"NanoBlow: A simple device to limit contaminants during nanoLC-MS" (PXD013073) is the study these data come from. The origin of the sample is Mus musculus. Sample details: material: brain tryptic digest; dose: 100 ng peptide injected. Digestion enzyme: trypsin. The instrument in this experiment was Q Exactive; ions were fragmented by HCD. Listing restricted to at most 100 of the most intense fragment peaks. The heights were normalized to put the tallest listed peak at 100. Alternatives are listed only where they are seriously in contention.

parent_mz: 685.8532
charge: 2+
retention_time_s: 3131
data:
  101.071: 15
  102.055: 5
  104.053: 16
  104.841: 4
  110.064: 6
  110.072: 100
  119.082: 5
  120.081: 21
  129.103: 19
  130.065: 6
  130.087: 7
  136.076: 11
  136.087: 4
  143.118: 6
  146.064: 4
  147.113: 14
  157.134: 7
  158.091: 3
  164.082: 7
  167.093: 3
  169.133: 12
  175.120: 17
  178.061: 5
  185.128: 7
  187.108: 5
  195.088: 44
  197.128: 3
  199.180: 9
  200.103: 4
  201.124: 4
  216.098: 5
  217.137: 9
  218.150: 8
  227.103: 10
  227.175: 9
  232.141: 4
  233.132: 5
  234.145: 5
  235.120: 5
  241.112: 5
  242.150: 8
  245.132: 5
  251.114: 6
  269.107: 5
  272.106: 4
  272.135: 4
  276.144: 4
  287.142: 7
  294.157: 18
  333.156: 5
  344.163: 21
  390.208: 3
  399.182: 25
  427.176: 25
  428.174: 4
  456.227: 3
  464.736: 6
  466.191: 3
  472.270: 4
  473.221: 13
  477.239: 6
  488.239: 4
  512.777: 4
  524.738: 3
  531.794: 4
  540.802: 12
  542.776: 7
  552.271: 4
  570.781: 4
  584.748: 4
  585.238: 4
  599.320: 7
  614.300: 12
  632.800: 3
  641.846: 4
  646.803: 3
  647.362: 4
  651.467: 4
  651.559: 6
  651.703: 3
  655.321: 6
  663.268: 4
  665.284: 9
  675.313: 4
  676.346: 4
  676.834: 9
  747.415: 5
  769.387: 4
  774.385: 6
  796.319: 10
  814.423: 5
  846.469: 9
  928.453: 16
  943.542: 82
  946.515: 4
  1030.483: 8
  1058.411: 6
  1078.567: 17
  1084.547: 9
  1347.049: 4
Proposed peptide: [Acetyl]-MIGVNSIHSSAGR
Confidence: near certain
Other candidates: -
Error: +10.7 ppm
Explained intensity: 28%
Cleavages seen: 10 of 12
Source protein: Isoform 2 of PH and SEC7 domain-containing protein 1 (Psd, Q5DTT2-2)
Species: Mus musculus
Stretches of unproven order: S6-I7, S10-A11
Annotated peaks:
imm M: 104.05
imm H: 110.07
a1: 146.06
y1-17: 158.09
y1: 175.12
int. SAG: 216.10
y2: 232.14
b2: 287.14
b3: 344.16
y4: 390.21
y9-17^2: 456.23
y9^2: 464.74
y5: 477.24
y11^2: 542.78
y12^2: 599.32
y6: 614.30
parent-18^2: 676.83
y8: 814.42
y9: 928.45
y11: 1084.55